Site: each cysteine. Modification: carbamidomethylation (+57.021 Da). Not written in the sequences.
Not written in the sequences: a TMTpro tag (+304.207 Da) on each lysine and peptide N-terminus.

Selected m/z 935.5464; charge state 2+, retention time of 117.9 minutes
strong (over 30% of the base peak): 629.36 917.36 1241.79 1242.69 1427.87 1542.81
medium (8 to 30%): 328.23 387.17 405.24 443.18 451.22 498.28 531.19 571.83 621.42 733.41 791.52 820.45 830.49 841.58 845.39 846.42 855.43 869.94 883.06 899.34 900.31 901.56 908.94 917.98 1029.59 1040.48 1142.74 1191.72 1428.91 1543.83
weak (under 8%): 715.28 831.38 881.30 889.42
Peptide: ILDAIAQLVGEDPVL
Chance of being right: 0.99
Elemental formula: C79[13C]7H145N17[15N]2O26 | Theoretical neutral mass: 1869.0784 Da | Error: -0.1 ppm | Share of listed intensity explained: 55% | Measured neutral mass: 1869.078 Da | Termini: one end was not made by the enzyme | Stretches of unproven order: I1-I5, G10-E11, P13-L15
Peaks accounted for:
y3	328.23
y4	443.18
y6	629.36
b5	830.49
b5 M+1	831.38
y8	841.58
b6	901.56
b7	1029.59
y10	1040.48
b8	1142.74
b9	1241.79
b9 M+1	1242.69
b11	1427.87
b11 M+1	1428.91
b12	1542.81
b12 M+1	1543.83

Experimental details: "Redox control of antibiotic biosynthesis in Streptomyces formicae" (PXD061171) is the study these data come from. Sample species: Streptomyces formicae. The sample: material: whole-cell biomass; medium: SFM agar; time: 5 days growth. Digestion of the proteins employed trypsin. The measurements used Orbitrap Eclipse as the mass spectrometer and CID for fragmentation. Fragments were measured at unit resolution, so match them within 0.5 m/z.